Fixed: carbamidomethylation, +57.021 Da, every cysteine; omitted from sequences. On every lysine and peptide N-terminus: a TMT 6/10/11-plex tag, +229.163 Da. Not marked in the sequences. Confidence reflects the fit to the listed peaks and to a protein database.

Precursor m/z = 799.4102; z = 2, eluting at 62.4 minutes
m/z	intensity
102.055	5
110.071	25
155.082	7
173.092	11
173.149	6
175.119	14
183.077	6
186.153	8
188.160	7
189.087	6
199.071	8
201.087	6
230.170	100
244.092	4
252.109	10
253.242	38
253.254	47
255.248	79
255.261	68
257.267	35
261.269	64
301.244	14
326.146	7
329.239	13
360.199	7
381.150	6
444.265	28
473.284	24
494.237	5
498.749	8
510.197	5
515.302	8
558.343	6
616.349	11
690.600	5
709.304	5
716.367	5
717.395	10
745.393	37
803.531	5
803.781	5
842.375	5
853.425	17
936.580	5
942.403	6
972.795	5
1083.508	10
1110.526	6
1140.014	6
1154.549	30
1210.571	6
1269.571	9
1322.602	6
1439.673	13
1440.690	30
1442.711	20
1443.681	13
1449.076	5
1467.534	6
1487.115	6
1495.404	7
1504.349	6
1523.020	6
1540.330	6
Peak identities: 175.119: y1 | 360.199: y3 | 473.284: y4 | 716.367: y6 | 853.425: y7 | 1083.508: y9 | 1154.549: y10 | 1269.571: y11 | 329.239: b1 | 444.265: b2 | 515.302: b3 | 616.349: b4 | 745.393: b5 | 498.749: b7++ | 301.244: a1 | 717.395: a5 | 381.150: int(EHN) | 494.237: int(HNEL) | 510.197: int(EHNE) | 102.055: imm(E) | 110.071: imm(H) | 230.170: tag ion
Peptide call: VDATEHNELGQR, 0.99
Monoisotopic mass: 1596.8059 Da; Error: -0.0 ppm; Intensity explained: 39%; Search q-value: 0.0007; Neutral mass: 1596.806 Da

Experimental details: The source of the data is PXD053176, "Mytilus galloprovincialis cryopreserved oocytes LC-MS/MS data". The sample comes from Mytilus galloprovincialis. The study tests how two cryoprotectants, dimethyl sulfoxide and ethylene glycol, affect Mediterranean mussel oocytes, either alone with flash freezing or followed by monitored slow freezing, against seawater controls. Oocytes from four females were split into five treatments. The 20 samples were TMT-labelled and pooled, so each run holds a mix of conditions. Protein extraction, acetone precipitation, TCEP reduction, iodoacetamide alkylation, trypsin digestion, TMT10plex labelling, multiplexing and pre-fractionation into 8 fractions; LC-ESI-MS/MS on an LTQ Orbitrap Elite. Recorded for this sample: material: oocytes; multiplexed conditions: seawater control, DMSO 1.5 M, ethylene glycol 1.5 M, each cryoprotectant with flash freezing or monitored slow freezing; fraction: 1. Digest: trypsin. MS/MS acquired on LTQ Orbitrap Elite.